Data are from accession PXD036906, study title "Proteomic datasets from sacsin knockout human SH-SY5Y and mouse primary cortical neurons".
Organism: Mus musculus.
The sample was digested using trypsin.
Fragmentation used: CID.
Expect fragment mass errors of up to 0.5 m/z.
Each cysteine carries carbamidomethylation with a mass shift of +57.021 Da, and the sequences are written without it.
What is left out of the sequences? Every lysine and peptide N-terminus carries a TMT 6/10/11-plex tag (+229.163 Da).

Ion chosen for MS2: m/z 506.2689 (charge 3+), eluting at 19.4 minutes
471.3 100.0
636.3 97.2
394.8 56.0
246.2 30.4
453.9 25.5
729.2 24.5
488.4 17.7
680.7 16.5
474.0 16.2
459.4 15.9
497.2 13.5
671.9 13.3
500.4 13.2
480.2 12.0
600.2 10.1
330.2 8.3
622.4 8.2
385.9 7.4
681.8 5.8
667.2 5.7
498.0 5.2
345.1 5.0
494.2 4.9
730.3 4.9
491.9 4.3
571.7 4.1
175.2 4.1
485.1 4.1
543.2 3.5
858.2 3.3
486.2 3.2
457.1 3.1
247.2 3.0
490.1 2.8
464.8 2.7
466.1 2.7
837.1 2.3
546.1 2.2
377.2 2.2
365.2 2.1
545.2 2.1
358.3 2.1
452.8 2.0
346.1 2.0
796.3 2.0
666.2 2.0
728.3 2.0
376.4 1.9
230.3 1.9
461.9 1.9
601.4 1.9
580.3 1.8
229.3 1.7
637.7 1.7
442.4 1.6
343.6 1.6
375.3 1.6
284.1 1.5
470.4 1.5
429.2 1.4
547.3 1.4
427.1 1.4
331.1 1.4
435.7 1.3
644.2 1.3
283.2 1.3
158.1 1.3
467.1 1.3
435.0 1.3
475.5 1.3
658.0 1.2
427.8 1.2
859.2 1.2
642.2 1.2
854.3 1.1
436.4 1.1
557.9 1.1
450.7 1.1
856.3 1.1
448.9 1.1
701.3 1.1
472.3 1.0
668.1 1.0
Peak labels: y1 (175.2) | y2 (246.2) | y6++ (394.8) | y7++ (459.4) | b1 (358.3) | b2 (471.3) | b3 (600.2) | b4 (729.2) | b5 (858.2) | b8++ (636.3) | b9++ (671.9) | y4-H2O (485.1) | y5++ or a1 (330.2) | prec-H2O+++ (500.4) | b2 isotope (472.3) | b3 isotope (601.4) | b4 isotope (730.3) | b5 isotope (859.2)
Best match: QLEEERQEAR
Probability correct: 0.99
Precursor error: +0.3 ppm; Explained intensity: 62%; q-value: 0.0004; Protein match: Trafficking protein particle complex subunit 9 (Trappc9, Q3U0M1); Residues: 965-974; Species: Mus musculus; Precursor neutral mass: 1515.785 Da